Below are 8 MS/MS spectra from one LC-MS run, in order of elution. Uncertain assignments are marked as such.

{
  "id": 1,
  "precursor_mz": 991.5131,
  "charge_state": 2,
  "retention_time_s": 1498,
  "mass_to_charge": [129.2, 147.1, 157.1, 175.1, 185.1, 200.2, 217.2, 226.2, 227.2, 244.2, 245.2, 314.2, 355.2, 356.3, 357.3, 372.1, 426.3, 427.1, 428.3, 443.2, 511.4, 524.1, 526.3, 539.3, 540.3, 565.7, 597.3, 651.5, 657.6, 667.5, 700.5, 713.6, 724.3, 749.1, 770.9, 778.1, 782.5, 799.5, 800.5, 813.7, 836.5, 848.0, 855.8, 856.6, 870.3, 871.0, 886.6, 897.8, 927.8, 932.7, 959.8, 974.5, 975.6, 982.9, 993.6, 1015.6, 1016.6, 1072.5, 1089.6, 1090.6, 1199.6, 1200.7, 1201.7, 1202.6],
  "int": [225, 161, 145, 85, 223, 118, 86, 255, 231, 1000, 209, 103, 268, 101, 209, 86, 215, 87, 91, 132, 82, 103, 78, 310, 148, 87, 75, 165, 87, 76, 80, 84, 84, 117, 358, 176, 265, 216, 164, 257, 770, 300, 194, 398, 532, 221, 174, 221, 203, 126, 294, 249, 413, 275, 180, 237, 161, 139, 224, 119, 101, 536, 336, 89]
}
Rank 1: IAEETARN[+0.9840]EGKPEQALPK - 0.98
Mods: deamidation on N8 | Calculated monoisotopic mass: 1981.0116 Da
Ions assigned: 147.1 (y1), 244.2 (y2), 357.3 (y3), 428.3 (y4), 782.5 (y7), 770.9 (y14++), 185.1 (b2), 314.2 (b3), 443.2 (b4), 886.6 (b8), 1015.6 (b9), 1072.5 (b10), 1200.7 (b11), 778.1 (b14++), 870.3 (b16++), 129.2 (y1-H2O), 226.2 (y2-H2O), 667.5 (y6-H2O), 526.3 (b5-H2O), 597.3 (b6-H2O), 157.1 (a2), 982.9 (parent-H2O++), 1016.6 (b9 isotope), 1201.7 (b11 isotope)

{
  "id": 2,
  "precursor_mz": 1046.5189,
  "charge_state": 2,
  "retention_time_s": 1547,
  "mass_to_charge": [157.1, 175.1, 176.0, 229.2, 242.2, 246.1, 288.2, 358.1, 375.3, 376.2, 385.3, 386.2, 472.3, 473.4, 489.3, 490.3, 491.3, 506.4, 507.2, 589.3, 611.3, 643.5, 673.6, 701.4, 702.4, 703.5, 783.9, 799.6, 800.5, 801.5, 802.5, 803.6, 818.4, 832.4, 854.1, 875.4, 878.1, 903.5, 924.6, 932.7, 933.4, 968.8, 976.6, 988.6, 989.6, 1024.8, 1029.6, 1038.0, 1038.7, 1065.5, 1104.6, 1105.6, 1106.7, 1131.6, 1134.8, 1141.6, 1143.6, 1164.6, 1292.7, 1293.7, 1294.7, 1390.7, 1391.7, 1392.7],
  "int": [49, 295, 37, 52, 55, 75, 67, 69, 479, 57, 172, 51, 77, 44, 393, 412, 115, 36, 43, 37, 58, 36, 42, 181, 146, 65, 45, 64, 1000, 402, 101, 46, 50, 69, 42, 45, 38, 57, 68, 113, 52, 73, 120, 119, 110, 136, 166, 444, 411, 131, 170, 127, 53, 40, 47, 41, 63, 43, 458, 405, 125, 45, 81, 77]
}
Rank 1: VERPQ[+0.9840]TSYTAKEPDNSIR - 0.45; or VERPQTSYTAKEPDN[+0.9840]SIR - 0.45
Ions assigned (best match): 175.1 (y1), 288.2 (y2), 375.3 (y3), 489.3 (y4), 701.4 (y6), 1029.6 (y9), 1293.7 (y11), 932.7 (y16++), 229.2 (b2), 385.3 (b3), 611.3 (b5), 1391.7 (b12), 157.1 (y1-H2O), 472.3 (y4-NH3), 1038.0 (parent-H2O++), 376.2 (y3 isotope), 386.2 (b3 isotope), 1294.7 (y11 isotope), 1392.7 (b12 isotope)

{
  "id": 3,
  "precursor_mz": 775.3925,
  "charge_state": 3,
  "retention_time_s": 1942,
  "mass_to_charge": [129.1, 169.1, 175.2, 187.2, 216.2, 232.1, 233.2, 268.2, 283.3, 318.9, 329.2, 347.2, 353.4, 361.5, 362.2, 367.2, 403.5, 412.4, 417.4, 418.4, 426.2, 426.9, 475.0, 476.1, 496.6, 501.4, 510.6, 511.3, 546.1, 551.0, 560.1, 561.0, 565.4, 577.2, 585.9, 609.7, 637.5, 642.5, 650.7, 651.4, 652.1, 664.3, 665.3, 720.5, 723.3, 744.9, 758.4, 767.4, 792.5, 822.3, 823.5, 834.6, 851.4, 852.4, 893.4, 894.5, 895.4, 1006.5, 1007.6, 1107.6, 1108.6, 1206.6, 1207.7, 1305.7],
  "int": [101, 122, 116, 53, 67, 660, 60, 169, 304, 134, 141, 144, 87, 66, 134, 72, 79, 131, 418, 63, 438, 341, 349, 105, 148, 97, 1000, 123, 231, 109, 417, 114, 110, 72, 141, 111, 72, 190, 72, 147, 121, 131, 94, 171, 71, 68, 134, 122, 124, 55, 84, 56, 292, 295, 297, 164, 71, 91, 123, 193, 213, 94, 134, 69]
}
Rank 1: RGDVHASQPAVVTITQSTEN[+0.9840]GR - 0.98
Mods: deamidation on N20 | Calculated monoisotopic mass: 2323.1516 Da
Ions assigned: 175.2 (y1), 232.1 (y2), 347.2 (y3), 577.2 (y5), 664.3 (y6), 893.4 (y8), 1006.5 (y9), 1107.6 (y10), 1206.6 (y11), 1305.7 (y12), 329.2 (b3), 565.4 (b5), 283.3 (b5++), 318.9 (b6++), 723.3 (b7), 362.2 (b7++), 851.4 (b8), 426.2 (b8++), 475.0 (b9++), 510.6 (b10++), 560.1 (b11++), 609.7 (b12++), 767.4 (b15++), 417.4 (b8-H2O++), 551.0 (b11-H2O++), 129.1 (a1), 823.5 (a8), 792.5 (y7 or y15-H2O++), 894.5 (y8 isotope)

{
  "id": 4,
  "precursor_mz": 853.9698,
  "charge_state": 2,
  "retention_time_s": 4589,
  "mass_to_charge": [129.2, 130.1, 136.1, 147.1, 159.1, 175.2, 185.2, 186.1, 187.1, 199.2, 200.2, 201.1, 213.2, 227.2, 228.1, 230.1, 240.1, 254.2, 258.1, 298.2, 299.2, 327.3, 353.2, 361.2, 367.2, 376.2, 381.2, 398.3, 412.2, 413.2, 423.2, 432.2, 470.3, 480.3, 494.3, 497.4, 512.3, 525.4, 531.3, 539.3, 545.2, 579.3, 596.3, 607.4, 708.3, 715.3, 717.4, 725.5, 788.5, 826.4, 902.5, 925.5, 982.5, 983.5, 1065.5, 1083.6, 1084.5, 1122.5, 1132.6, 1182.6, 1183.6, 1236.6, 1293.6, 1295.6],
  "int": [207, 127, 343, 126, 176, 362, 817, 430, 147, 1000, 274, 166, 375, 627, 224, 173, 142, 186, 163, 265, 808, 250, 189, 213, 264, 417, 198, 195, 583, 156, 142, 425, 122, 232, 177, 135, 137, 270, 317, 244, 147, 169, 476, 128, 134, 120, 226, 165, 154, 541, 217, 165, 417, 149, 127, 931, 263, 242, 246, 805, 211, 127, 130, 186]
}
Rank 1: LIANLVTGVTEGYTQK - 0.99
Mods: none | Calculated monoisotopic mass: 1705.9251 Da
Ions assigned: 147.1 (y1), 376.2 (y3), 539.3 (y4), 596.3 (y5), 826.4 (y7), 925.5 (y8), 982.5 (y9), 1083.6 (y10), 1182.6 (y11), 1295.6 (y12), 227.2 (b2), 298.2 (b3), 412.2 (b4), 525.4 (b5), 725.5 (b7), 129.2 (y1-H2O), 258.1 (y2-NH3), 579.3 (y5-NH3), 1065.5 (y10-H2O), 607.4 (b6-NH3), 199.2 (a2), 497.4 (a5), 708.3 (y6-NH3 or b7-NH3), 136.1 (Y immonium), 413.2 (b4 isotope), 983.5 (y9 isotope), 1084.5 (y10 isotope), 1183.6 (y11 isotope)

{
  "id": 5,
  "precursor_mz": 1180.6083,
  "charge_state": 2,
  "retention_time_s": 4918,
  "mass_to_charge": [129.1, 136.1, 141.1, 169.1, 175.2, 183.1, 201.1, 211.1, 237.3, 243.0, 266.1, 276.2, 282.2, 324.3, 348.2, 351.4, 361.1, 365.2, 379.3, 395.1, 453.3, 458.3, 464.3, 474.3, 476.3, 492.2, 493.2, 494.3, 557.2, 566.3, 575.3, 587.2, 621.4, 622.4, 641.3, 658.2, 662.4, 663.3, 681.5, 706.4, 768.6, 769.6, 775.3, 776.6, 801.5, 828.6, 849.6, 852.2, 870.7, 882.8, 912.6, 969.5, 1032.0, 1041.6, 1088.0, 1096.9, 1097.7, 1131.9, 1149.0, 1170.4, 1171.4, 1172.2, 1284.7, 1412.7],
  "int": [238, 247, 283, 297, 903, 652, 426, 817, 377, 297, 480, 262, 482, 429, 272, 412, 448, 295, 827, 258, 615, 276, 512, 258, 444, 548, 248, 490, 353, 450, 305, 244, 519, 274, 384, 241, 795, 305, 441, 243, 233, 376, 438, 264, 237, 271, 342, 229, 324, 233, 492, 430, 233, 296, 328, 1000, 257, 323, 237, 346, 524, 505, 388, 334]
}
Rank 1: PAPLLELDVQNEEHLSTLADR - 0.99
Mods: none | Calculated monoisotopic mass: 2359.2020 Da
Ions assigned: 175.2 (y1), 361.1 (y3), 575.3 (y5), 662.4 (y6), 775.3 (y7), 912.6 (y8), 1041.6 (y9), 1284.7 (y11), 1412.7 (y12), 870.7 (y15++), 1096.9 (y19++), 169.1 (b2), 266.1 (b3), 379.3 (b4), 492.2 (b5), 621.4 (b6), 849.6 (b8), 141.1 (a2), 464.3 (a5), 706.4 (a7), 474.3 (y4 or b5-H2O), 1171.4 (parent-H2O++), 622.4 (b6 isotope), 663.3 (y6 isotope)

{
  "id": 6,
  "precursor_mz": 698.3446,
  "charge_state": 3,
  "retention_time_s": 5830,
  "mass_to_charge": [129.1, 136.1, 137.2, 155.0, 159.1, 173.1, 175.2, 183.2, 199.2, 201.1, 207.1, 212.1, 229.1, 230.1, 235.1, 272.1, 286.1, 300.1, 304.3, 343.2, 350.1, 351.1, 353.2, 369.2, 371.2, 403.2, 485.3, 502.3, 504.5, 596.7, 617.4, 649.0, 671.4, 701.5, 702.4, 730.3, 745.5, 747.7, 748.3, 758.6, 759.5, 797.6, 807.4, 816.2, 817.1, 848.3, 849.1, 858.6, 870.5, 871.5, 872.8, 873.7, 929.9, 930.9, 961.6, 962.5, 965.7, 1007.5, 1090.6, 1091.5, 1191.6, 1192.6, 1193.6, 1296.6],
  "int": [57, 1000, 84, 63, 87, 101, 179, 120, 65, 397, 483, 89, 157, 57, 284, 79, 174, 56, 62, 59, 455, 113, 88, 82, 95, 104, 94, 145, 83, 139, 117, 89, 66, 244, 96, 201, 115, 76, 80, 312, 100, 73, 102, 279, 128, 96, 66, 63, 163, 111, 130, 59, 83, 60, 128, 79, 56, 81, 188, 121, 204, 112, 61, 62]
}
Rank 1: YADIDGGPLTECLKDVVER - 0.99
Mods: none | Calculated monoisotopic mass: 2092.0147 Da
Ions assigned: 175.2 (y1), 304.3 (y2), 403.2 (y3), 502.3 (y4), 617.4 (y5), 745.5 (y6), 858.6 (y7), 961.6 (y8), 1090.6 (y9), 1191.6 (y10), 596.7 (y10++), 701.5 (y12++), 758.6 (y14++), 816.2 (y15++), 872.8 (y16++), 929.9 (y17++), 965.7 (y18++), 235.1 (b2), 350.1 (b3), 286.1 (y2-H2O), 485.3 (y4-NH3), 207.1 (a2), 136.1 (Y immonium), 351.1 (b3 isotope), 962.5 (y8 isotope), 1091.5 (y9 isotope), 1192.6 (y10 isotope)

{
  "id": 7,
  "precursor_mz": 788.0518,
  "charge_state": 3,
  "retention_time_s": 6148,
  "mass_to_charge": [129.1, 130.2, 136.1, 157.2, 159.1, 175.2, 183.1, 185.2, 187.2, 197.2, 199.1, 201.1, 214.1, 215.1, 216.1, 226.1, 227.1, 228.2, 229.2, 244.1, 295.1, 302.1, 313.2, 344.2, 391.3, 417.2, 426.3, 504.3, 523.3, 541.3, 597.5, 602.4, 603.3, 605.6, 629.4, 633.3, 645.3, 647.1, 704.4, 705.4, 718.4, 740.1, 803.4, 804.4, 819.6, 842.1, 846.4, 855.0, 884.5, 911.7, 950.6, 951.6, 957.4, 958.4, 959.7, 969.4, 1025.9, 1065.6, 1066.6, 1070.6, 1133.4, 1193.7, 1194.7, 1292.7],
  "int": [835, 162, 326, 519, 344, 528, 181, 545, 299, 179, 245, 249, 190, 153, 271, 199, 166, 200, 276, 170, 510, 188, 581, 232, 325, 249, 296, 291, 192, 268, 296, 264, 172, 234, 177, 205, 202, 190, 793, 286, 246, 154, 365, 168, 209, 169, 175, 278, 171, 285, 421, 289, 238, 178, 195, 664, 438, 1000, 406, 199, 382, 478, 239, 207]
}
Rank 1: PSQIDLDDADVKDFVAEISER - 0.99
Mods: none | Calculated monoisotopic mass: 2361.1336 Da
Ions assigned: 175.2 (y1), 391.3 (y3), 504.3 (y4), 633.3 (y5), 704.4 (y6), 803.4 (y7), 950.6 (y8), 1065.6 (y9), 1193.7 (y10), 597.5 (y10++), 1292.7 (y11), 647.1 (y11++), 740.1 (y13++), 855.0 (y15++), 911.7 (y16++), 969.4 (y17++), 1025.9 (y18++), 1133.4 (y20++), 185.2 (b2), 313.2 (b3), 426.3 (b4), 541.3 (b5), 884.5 (b8), 1070.6 (b10), 523.3 (b5-H2O), 157.2 (a2 or y1-H2O), 705.4 (y6 isotope), 804.4 (y7 isotope), 951.6 (y8 isotope), 1066.6 (y9 isotope), 1194.7 (y10 isotope)

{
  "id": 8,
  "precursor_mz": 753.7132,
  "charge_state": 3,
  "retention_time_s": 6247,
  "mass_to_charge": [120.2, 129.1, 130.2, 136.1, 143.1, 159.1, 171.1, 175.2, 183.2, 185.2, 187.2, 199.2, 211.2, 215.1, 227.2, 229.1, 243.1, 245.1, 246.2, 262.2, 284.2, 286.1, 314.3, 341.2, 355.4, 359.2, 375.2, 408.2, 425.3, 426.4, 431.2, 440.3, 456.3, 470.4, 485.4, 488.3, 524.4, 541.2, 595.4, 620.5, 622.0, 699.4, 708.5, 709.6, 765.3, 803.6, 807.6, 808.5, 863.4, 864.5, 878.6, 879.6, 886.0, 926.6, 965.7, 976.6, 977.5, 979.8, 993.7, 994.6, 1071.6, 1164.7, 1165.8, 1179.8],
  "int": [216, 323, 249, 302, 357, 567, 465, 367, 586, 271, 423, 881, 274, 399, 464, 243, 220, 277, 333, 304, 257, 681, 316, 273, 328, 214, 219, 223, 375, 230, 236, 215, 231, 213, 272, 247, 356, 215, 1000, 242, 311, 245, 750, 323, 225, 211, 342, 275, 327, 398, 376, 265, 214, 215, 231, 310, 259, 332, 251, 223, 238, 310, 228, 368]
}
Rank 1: ILFNMSDEEWDAVIAVHLR as its M+1 isotope - 0.98
Mods: none | Calculated monoisotopic mass: 2257.1201 Da
Ions assigned: 175.2 (y1), 425.3 (y3), 524.4 (y4), 595.4 (y5), 708.5 (y6), 807.6 (y7), 878.6 (y8), 993.7 (y9), 1179.8 (y10), 886.0 (y15++), 227.2 (b2), 488.3 (b4), 408.2 (y3-NH3), 470.4 (b4-H2O), 199.2 (a2), 120.2 (F immonium), 159.1 (W immonium), 709.6 (y6 isotope), 879.6 (y8 isotope)

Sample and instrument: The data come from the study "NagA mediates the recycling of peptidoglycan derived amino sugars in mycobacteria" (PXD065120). Sample origin: Mycolicibacterium smegmatis. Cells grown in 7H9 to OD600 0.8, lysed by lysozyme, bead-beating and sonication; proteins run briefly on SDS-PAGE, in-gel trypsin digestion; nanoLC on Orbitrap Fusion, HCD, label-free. Sample conditions: material: whole cells; medium: Middlebrook 7H9; time: mid-exponential phase (OD600 0.8); genotype: wild type. For digestion, trypsin was used. Spectra from Orbitrap Fusion. Fragment masses are of low resolution, good to about 0.5 m/z.